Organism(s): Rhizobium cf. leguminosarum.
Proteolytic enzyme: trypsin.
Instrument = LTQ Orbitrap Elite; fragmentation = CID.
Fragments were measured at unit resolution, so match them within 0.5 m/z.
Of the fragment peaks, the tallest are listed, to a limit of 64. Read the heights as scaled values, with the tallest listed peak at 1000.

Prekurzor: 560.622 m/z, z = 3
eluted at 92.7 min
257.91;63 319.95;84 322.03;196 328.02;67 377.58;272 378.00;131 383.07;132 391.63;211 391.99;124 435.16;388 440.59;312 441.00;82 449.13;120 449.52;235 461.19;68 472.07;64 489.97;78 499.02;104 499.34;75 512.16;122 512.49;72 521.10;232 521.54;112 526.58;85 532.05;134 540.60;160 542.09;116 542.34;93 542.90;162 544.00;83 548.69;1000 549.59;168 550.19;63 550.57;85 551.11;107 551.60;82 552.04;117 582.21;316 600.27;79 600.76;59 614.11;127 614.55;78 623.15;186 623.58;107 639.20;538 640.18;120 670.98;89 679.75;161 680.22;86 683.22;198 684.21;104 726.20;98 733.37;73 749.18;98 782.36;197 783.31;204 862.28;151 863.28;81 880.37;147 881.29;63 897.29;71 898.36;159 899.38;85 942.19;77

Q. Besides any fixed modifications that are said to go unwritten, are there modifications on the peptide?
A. Negative.

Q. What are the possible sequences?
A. GDHLFLVDGSGFIFR - near certain

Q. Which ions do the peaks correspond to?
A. 322.03 (y2), 435.16 (y3), 582.21 (y4), 639.20 (y5), 726.20 (y6), 783.31 (y7), 898.36 (y8), 499.34 (y9++), 683.22 (b6), 782.36 (b7), 391.63 (b7++), 897.29 (b8), 449.13 (b8++), 521.10 (b10++), 550.19 (b11++), 623.15 (b12++), 679.75 (b13++), 512.16 (b10-H2O++), 540.60 (b11-H2O++), 440.59 (y8-H2O++ or b8-H2O++), 640.18 (y5 isotope), 684.21 (b6 isotope), 899.38 (y8 isotope)

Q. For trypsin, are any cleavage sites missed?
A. None present.

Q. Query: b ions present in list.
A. b6, b7, b8, b10, b11, b12 and b13.